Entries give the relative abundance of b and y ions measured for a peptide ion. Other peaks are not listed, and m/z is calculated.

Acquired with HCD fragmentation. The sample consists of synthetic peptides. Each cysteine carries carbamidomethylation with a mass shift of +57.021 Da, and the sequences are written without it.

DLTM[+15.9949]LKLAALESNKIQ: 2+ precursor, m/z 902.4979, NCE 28
902.502[999] <b8>
829.463[190] <b15 2+>
973.539[70] <b9>
831.464[60] <b7>
1086.623[60] <b10>
147.076[30] <y1>
260.160[30] <y2>
330.166[30] <b3>
388.255[30] <y3>
477.201[30] <b4>
589.330[30] <y5>
590.285[30] <b5>
718.380[30] <b6>
788.442[30] <y14 2+>
1215.665[30] <b11>
737.919[20] <y13 2+>
772.921[20] <b14 2+>
844.984[20] <y15 2+>
1214.710[20] <y11>
229.118[10] <b2>
502.298[10] <y4>

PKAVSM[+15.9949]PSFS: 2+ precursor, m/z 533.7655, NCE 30
437.203[999] <y4>
630.328[881] <b6>
253.118[741] <y2>
407.710[687] <b8 2+>
814.413[462] <b8>
226.155[408] <b2>
396.261[301] <b4>
106.050[215] <y1>
315.668[193] <b6 2+>
481.244[161] <b9 2+>
297.192[118] <b3>
483.293[118] <b5>
961.481[86] <b9>
969.471[64] <y9>
340.150[54] <y3>
364.194[54] <b7 2+>
584.238[54] <y5>
671.271[32] <y6>
841.376[21] <y8>

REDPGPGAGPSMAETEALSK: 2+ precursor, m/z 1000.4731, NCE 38
401.178[999] <b3>
234.145[390] <y2>
780.363[250] <b8>
837.385[190] <b9>
612.277[170] <b13 2+>
1152.510[140] <b12>
147.113[130] <y1>
347.229[120] <y3>
1021.470[120] <b11>
418.266[110] <y4>
1223.547[100] <b13>
555.252[90] <b5>
1352.590[90] <b14>
511.239[80] <b11 2+>
676.799[80] <b14 2+>
286.151[70] <b2>
709.326[70] <b7>
576.759[50] <b12 2+>
727.322[50] <b15 2+>
1582.680[50] <b16>
648.356[40] <y6>
1220.583[30] <y12>
498.231[20] <b4>
547.309[20] <y5>
848.436[20] <y8>
1599.768[20] <y17>

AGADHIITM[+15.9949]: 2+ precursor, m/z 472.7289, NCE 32
166.053[999] <y1>
565.273[779] <b6>
267.101[689] <y2>
452.189[470] <b5>
678.357[350] <b7>
129.066[120] <b2>
437.210[100] <y8 2+>
779.405[90] <b8>
873.413[50] <y8>
200.103[30] <b3>
315.130[20] <b4>
380.185[20] <y3>
745.355[20] <y6>
816.392[20] <y7>

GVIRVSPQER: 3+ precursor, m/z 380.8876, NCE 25
492.783[999] <y8 2+>
529.273[160] <y4>
265.140[80] <y4 2+>
157.097[60] <b2>
436.241[60] <y7 2+>
612.383[60] <b6>
432.220[50] <y3>
175.119[30] <y1>
304.162[30] <y2>
426.282[30] <b4>
483.772[30] <b9 2+>
525.351[30] <b5>
616.305[20] <y5>
715.373[20] <y6>
213.645[10] <b4 2+>
306.695[10] <b6 2+>

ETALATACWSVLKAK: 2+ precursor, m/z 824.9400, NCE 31
1163.624[999] <y10>
1234.661[949] <y11>
302.135[709] <b3>
1062.576[579] <y9>
991.539[529] <y8>
709.895[270] <y13 2+>
459.329[250] <y4>
218.150[240] <y2>
831.509[240] <y7>
346.245[230] <y3>
415.219[230] <b4>
674.376[210] <y12 2+>
645.429[190] <y6>
1347.745[180] <y12>
617.834[170] <y11 2+>
486.256[150] <b5>
582.316[120] <y10 2+>
231.098[110] <b2>
760.419[90] <y14 2+>
147.113[80] <y1>
558.397[80] <y5>
1418.782[80] <y13>
587.304[50] <b6>
818.371[50] <b8>
658.341[40] <b7>
531.792[20] <y9 2+>